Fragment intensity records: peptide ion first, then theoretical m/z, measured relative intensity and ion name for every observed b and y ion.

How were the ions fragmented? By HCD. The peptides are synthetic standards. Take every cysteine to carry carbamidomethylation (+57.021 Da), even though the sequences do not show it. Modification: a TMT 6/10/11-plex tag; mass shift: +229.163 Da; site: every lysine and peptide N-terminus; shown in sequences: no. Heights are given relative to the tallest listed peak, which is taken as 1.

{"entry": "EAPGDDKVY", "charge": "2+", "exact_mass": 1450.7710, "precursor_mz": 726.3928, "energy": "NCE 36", "MZ": [359.213, 430.250, 511.771, 527.303, 584.324, 586.322, 635.856, 638.407, 699.351, 753.434, 814.378, 868.461, 925.483, 1022.536, 1093.573], "I": [1.000, 0.680, 0.030, 0.060, 0.040, 0.200, 0.140, 0.580, 0.420, 0.390, 0.480, 0.110, 0.120, 0.660, 0.280], "ann": ["b1", "b2", "y7²⁺", "b3", "b4", "b7²⁺", "b8²⁺", "y3", "b5", "y4", "b6", "y5", "y6", "y7", "y8"]}

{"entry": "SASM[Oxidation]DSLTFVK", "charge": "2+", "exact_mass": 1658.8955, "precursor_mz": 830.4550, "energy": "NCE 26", "MZ": [317.202, 376.276, 388.239, 475.271, 475.344, 622.307, 622.413, 723.460, 737.334, 824.366, 836.544, 923.576, 937.450, 1038.497, 1185.566, 1272.671, 1284.634, 1343.708], "I": [0.270, 1.000, 0.300, 0.160, 0.450, 0.100, 0.330, 0.390, 0.680, 0.100, 0.170, 0.950, 0.170, 0.140, 0.230, 0.100, 0.330, 0.110], "ann": ["b1", "y1", "b2", "b3", "y2", "b4", "y3", "y4", "b5", "b6", "y5", "y6", "b7", "b8", "b9", "y9", "b10", "y10"]}

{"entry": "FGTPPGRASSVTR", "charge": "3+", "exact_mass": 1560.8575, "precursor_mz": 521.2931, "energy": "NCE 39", "MZ": [175.119, 276.167, 375.235, 377.239, 388.722, 434.260, 462.267, 465.759, 471.772, 507.290, 514.286, 535.308, 549.299, 550.806, 564.810, 593.320, 594.322, 620.336, 643.856, 694.380, 786.435, 930.512, 1187.637], "I": [0.790, 0.070, 0.040, 0.140, 0.030, 0.270, 0.100, 0.030, 0.130, 0.430, 0.310, 1.000, 0.170, 0.030, 0.030, 0.120, 0.270, 0.280, 0.110, 0.140, 0.020, 0.010, 0.010], "ann": ["y1", "y2", "y3", "b1", "y7²⁺", "b2", "y4", "y9²⁺", "b7²⁺", "b8²⁺", "y10²⁺", "b3", "y5", "b9²⁺", "y11²⁺", "y12²⁺", "b10²⁺", "y6", "b11²⁺", "b12²⁺", "b6", "y9", "b10"]}

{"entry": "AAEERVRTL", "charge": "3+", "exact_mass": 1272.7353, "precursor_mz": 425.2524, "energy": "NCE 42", "MZ": [132.102, 233.150, 301.207, 322.714, 372.244, 387.235, 389.251, 393.719, 451.756, 487.275, 488.319, 501.287, 521.304, 630.330], "I": [0.120, 0.090, 0.860, 0.090, 1.000, 0.210, 0.150, 0.290, 0.240, 0.060, 0.270, 0.820, 0.010, 0.110], "ann": ["y1", "y2", "b1", "y5²⁺", "b2", "y6²⁺", "y3", "b5²⁺", "y7²⁺", "y8²⁺", "y4", "b3", "b7²⁺", "b4"]}

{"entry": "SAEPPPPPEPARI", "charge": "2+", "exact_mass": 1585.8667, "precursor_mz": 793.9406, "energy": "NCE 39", "MZ": [317.202, 388.239, 390.224, 438.751, 456.293, 487.277, 517.282, 614.335, 682.388, 711.387, 728.393, 779.441, 876.494, 973.547, 1002.546, 1070.599, 1131.588, 1270.679], "I": [0.390, 0.400, 0.070, 0.110, 0.400, 0.150, 1.000, 0.400, 0.060, 0.070, 0.110, 0.210, 0.270, 0.330, 0.050, 0.980, 0.070, 0.080], "ann": ["b1", "b2", "y7²⁺", "y8²⁺", "y4", "y9²⁺", "b3", "b4", "y6", "b5", "b12²⁺", "y7", "y8", "y9", "b8", "y10", "b9", "y12"]}

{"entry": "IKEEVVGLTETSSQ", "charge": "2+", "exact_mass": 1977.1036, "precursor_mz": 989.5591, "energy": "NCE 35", "MZ": [147.076, 234.108, 321.140, 343.254, 422.188, 551.231, 607.381, 652.278, 663.924, 700.512, 714.447, 778.969, 829.492, 873.008, 916.524, 958.597, 1057.666, 1156.734, 1213.756, 1326.840, 1427.887, 1556.930], "I": [0.240, 0.310, 0.070, 0.080, 0.070, 0.010, 1.000, 0.010, 0.710, 0.060, 0.440, 0.450, 0.180, 0.040, 0.020, 0.260, 0.270, 0.230, 0.200, 0.140, 0.050, 0.050], "ann": ["y1", "y2", "y3", "b1", "y4", "y5", "b7²⁺", "y6", "b8²⁺", "b2", "b9²⁺", "b10²⁺", "b11²⁺", "b12²⁺", "b13²⁺", "b4", "b5", "b6", "b7", "b8", "b9", "b10"]}

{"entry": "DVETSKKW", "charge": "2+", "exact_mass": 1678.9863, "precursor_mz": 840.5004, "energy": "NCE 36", "MZ": [345.197, 444.266, 554.350, 562.355, 573.308, 668.405, 674.356, 738.455, 919.613, 1006.645, 1107.693, 1236.735, 1335.804], "I": [0.700, 0.290, 0.250, 0.350, 0.400, 1.000, 0.190, 0.550, 0.160, 0.340, 0.470, 0.440, 0.570], "ann": ["b1", "b2", "y5²⁺", "y2", "b3", "y7²⁺", "b4", "b7²⁺", "y3", "y4", "y5", "y6", "y7"]}